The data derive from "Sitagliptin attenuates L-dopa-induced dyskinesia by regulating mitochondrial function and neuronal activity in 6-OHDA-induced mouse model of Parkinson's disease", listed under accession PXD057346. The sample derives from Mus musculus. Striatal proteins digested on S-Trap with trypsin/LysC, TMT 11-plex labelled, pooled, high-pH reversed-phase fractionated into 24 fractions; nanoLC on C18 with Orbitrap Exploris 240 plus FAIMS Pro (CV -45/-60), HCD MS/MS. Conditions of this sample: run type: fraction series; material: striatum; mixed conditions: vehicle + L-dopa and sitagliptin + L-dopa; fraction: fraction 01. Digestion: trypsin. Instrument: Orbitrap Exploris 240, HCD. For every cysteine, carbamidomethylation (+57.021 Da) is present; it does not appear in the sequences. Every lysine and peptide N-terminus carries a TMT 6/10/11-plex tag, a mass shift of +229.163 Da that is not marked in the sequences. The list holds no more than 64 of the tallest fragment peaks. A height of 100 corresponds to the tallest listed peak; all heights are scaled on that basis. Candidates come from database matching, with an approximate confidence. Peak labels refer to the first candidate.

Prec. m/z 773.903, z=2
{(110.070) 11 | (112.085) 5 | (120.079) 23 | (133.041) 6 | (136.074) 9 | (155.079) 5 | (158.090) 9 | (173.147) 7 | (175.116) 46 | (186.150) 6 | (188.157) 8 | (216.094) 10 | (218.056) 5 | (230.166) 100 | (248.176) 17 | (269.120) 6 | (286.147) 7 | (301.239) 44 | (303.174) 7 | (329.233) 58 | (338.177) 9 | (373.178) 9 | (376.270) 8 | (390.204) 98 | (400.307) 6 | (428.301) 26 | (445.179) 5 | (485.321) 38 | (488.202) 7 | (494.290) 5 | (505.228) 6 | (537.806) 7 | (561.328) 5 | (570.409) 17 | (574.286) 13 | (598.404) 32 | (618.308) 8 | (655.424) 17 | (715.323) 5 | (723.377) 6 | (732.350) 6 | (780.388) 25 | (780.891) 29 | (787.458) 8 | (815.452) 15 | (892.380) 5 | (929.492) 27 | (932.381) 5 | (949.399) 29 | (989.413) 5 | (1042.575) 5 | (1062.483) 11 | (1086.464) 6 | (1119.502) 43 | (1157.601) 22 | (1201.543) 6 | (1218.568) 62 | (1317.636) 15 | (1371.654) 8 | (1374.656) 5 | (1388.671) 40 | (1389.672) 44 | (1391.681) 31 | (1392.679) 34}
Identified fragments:
175.116	y1 +R
303.174	y2 +Q
390.204	y3 +S
505.228	y4 +D
618.308	y5 +L
732.350	y6 +N
892.380	y7 +C
949.399	y8 +G
1062.483	y9 +I
1119.502	y10 +G
1218.568	y11 +V
329.233	b1 +V
428.301	b2 +V
485.321	b3 +G
598.404	b4 +I
655.424	b5 +G
815.452	b6 +C
929.492	b7 +N
1042.575	b8 +L
1157.601	b9 +D
158.090	y1-17
286.147	y2-17
373.178	y3-17
488.202	y4-17
715.323	y6-17
932.381	y8-17
1201.543	y11-17
301.239	a1
400.307	a2
570.409	a4
787.458	a6
216.094	int(SQ)
218.056	int(GC)
445.179	int(IGCN)
112.085	Imm-R-17
133.041	Imm-C(cam)
230.166	tag ion
Top candidate: VVGIGCNLDSQR, probability 99%
Modifications: only the fixed ones
Share of listed intensity explained: 68%
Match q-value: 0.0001
Protein match: Ubiquitin-conjugating enzyme E2 variant 3 (Uevld, Q3U1V6)
Organism: Mus musculus
Observed mass: 1545.791 Da
Order not shown by the fragments: none